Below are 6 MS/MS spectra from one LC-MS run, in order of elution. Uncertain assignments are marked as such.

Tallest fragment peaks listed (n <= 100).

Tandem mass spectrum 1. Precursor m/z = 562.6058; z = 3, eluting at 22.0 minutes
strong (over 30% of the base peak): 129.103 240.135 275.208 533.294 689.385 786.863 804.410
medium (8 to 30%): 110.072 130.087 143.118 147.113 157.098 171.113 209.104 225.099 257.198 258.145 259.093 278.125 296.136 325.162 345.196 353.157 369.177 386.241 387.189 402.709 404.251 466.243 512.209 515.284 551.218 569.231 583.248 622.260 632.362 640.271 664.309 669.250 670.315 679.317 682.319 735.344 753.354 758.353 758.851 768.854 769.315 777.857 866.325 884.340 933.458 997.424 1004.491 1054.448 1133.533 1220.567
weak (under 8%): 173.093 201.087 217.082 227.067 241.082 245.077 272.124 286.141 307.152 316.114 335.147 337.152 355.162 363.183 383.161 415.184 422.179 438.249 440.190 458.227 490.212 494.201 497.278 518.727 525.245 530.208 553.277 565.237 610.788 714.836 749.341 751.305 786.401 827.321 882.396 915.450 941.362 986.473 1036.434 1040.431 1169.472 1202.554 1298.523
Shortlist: {"LGSAHSEAEN(deam)GVEEKK": "99%"}
PTMs: deamidation on N10; Mass error: +3.1 ppm
Fragment assignments: 110.07 [immonium H], 129.10 [y1-H2O], 130.09 [y1-NH3], 143.12 [a2], 147.11 [y1], 157.10 [GV internal], 171.11 [b2], 173.09 [EA-CO internal], 201.09 [EA internal], 209.10 [AH internal], 217.08 [SE internal], 225.10 [HS internal], 227.07 [EN(deam)-H2O internal], 240.14 [b3-H2O], 241.08 [EE-H2O internal], 245.08 [EN(deam) internal], 257.20 [y2-H2O], 258.15 [b3], 259.09 [EE internal], 272.12 [N(deam)GV internal], 275.21 [y2], 278.13 [SAH-H2O internal], 286.14 [GVE internal], 296.14 [SAH internal], 316.11 [AEN(deam) internal], 345.20 [y6 2+], 353.16 [GSAH internal], 369.18 [EEK-H2O internal], 386.24 [y3-H2O], 387.19 [EEK internal], 402.71 [y7 2+], 404.25 [y3], 415.18 [GVEE internal], 438.25 [a5], 458.23 [y8-H2O 2+], 466.24 [b5], 490.21 [b10-H2O 2+], 515.28 [y4-H2O], 518.73 [b11-H2O 2+], 533.29 [y4], 553.28 [b6], 610.79 [y11 2+], 632.36 [y5], 664.31 [b7-H2O], 670.32 [y12-H2O 2+], 679.32 [y12 2+], 682.32 [b7], 689.39 [y6], 714.84 [y13 2+], 735.34 [b8-H2O], 749.34 [y14-H2O 2+], 753.35 [b8], 758.35 [y14 2+], 758.85 [y14 2+ M+1], 777.86 [y15-H2O 2+], 786.40 [y7-H2O], 786.86 [y15 2+], 804.41 [y7], 882.40 [b9], 915.45 [y8-H2O], 933.46 [y8], 986.47 [y9-H2O], 997.42 [b10], 1004.49 [y9], 1036.43 [b11-H2O], 1054.45 [b11], 1133.53 [y10], 1202.55 [y11-H2O], 1220.57 [y11]

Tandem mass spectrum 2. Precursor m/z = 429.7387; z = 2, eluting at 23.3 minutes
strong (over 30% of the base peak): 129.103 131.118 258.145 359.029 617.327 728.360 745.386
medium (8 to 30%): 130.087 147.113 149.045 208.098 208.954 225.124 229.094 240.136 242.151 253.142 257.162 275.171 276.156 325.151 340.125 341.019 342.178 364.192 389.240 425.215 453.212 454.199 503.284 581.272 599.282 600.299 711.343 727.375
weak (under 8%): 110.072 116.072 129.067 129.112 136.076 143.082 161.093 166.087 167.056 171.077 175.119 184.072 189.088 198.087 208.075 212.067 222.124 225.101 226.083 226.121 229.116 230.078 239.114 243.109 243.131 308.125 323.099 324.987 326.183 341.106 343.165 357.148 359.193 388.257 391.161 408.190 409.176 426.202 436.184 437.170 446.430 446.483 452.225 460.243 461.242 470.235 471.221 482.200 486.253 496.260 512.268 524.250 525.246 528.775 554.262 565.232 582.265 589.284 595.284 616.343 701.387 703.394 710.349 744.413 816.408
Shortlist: {"IQNN(deam)LQK": "75%", "IQNNLQ(deam)K": "20%"}
Fragment assignments for the first candidate: 129.10 [y1-H2O], 130.09 [y1-NH3], 147.11 [y1], 225.12 [b2-NH3], 230.08 [NN(deam) internal], 242.15 [b2], 243.11 [QN internal], 257.16 [y2-H2O], 258.15 [y2-NH3], 275.17 [y2], 343.17 [NN(deam)L internal], 388.26 [y3], 453.21 [b4-H2O], 454.20 [b4-NH3], 471.22 [b4], 486.25 [y4-NH3], 503.28 [y4], 600.30 [y5-NH3], 617.33 [y5], 728.36 [y6-NH3], 745.39 [y6]

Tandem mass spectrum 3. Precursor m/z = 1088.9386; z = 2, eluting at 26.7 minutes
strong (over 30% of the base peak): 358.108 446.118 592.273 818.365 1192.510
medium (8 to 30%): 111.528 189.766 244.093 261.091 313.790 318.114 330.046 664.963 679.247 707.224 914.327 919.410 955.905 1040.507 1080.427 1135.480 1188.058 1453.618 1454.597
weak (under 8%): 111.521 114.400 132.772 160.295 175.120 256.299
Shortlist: {"QDMEGYSSSGSQ(deam)TPESENSR": "90%"}
PTMs: deamidation on Q12; Mass error: +5.9 ppm
Fragment assignments: 175.12 [y1], 244.09 [b2], 261.09 [ME internal], 318.11 [MEG internal], 358.11 [b3-NH3], 592.27 [y5], 707.22 [b6-NH3], 818.37 [y7], 919.41 [y8], 1080.43 [parent-NH3 2+], 1135.48 [y10], 1192.51 [y11], 1453.62 [y14]

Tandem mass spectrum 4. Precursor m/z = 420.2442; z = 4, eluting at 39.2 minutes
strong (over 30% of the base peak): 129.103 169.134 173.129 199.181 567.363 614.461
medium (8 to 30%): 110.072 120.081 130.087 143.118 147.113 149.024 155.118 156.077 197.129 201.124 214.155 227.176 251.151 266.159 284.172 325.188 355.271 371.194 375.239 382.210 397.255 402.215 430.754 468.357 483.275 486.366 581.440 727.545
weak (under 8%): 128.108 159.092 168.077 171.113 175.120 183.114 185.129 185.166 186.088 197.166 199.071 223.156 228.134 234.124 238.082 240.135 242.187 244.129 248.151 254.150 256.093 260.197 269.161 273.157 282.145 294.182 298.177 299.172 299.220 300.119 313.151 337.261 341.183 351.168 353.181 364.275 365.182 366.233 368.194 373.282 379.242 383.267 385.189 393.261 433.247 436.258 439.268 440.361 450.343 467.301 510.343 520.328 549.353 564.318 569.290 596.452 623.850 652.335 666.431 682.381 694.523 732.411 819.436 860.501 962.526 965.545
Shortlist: {"SLPVQGLSETVGILHK": "99%"}
PTMs: none; Mass error: +0.9 ppm
Fragment assignments: 110.07 [immonium H], 129.10 [y1-H2O], 130.09 [y1-NH3], 147.11 [y1], 173.13 [a2], 183.11 [b2-H2O], 201.12 [b2], 284.17 [y2], 298.18 [b3], 299.17 [QGL internal], 325.19 [PVQ internal], 375.24 [y7-H2O 2+], 382.21 [PVQG internal], 383.27 [VGIL internal], 397.26 [y3], 483.28 [y9-H2O 2+], 510.34 [y4], 564.32 [b6-H2O], 567.36 [y5], 666.43 [y6], 682.38 [y13-NH3 2+], 965.55 [y9-H2O]

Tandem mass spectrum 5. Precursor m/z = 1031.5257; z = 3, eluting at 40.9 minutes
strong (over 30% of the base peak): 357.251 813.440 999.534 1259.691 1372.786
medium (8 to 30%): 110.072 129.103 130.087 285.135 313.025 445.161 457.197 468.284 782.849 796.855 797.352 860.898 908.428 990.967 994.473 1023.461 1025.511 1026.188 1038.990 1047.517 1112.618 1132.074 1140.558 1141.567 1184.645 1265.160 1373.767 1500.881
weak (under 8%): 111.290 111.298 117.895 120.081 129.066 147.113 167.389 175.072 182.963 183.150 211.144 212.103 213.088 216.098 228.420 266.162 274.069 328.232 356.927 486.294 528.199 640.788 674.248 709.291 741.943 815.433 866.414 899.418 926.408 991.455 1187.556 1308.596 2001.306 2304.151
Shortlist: {"SSSSSQYKANMHFHKLFLSVPTEEPLK": "90%"}
PTMs: none; Mass error: +3.7 ppm
Fragment assignments: 110.07 [immonium H], 120.08 [immonium F], 129.10 [y1-H2O], 130.09 [y1-NH3], 147.11 [y1], 175.07 [b2], 183.15 [PL-CO internal], 211.14 [PL internal], 216.10 [SQ internal], 266.16 [HK internal], 285.14 [HF internal], 357.25 [y3], 457.20 [PTEE internal], 468.28 [y4-H2O], 486.29 [y4], 709.29 [b7-H2O], 741.94 [y13-H2O 2+], 796.86 [b14 2+], 797.35 [b14 2+ M+1], 813.44 [y7], 860.90 [b15 2+], 908.43 [b9-H2O], 926.41 [b9], 990.97 [b17 2+], 999.53 [y9], 1025.51 [parent-H2O 3+], 1038.99 [b18-NH3 2+], 1047.52 [b18 2+], 1112.62 [y10], 1132.07 [b20-NH3 2+], 1140.56 [b20 2+], 1259.69 [y11], 1265.16 [y21 2+], 1372.79 [y12], 1500.88 [y13]

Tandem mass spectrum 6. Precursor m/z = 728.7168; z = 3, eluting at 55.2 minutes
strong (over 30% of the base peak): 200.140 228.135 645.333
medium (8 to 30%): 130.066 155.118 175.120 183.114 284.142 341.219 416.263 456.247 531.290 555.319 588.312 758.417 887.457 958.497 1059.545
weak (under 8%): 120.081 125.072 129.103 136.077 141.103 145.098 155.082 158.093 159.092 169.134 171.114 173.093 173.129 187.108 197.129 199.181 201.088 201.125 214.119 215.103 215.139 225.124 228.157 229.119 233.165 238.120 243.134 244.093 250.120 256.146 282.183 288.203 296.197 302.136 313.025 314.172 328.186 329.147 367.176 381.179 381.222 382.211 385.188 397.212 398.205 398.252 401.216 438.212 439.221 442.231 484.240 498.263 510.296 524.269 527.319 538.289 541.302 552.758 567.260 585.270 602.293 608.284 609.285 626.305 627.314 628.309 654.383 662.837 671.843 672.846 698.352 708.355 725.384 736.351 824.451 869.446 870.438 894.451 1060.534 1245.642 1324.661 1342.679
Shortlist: {"NIIDVVSTPWTAELGGDQLR": "99%"}
PTMs: none; Mass error: +2.9 ppm
Fragment assignments: 145.10 [TA-CO internal], 155.08 [TA-H2O internal], 158.09 [y1-NH3], 159.09 [immonium W], 171.11 [LG internal], 173.09 [TA internal], 175.12 [y1], 187.11 [VS internal], 200.14 [a2], 201.09 [AE internal], 201.13 [ID-CO internal], 215.10 [DV internal], 215.14 [EL-CO internal], 225.12 [EL-H2O internal], 228.14 [b2], 229.12 [ID internal], 243.13 [EL internal], 244.09 [DQ internal], 256.15 [PW-CO internal], 284.14 [PW internal], 288.20 [y2], 302.14 [TAE internal], 314.17 [DVV internal], 328.19 [IDV internal], 341.22 [b3], 367.18 [TPW-H2O internal], 385.19 [TPW internal], 398.25 [y3-H2O], 416.26 [y3], 439.22 [b4-NH3], 456.25 [b4], 527.32 [a5], 531.29 [y4], 538.29 [b5-NH3], 555.32 [b5], 585.27 [PWTAE internal], 588.31 [y5], 628.31 [y6-NH3], 645.33 [y6], 654.38 [b6], 662.84 [y12-H2O 2+], 671.84 [y12 2+], 698.35 [PWTAEL internal], 758.42 [y7], 824.45 [b8-H2O], 869.45 [y8-H2O], 870.44 [y8-NH3], 887.46 [y8], 958.50 [y9], 1059.55 [y10], 1324.66 [y12-H2O], 1342.68 [y12]

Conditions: Species: Homo sapiens. For digestion, trypsin was used. Peptides were fragmented with HCD.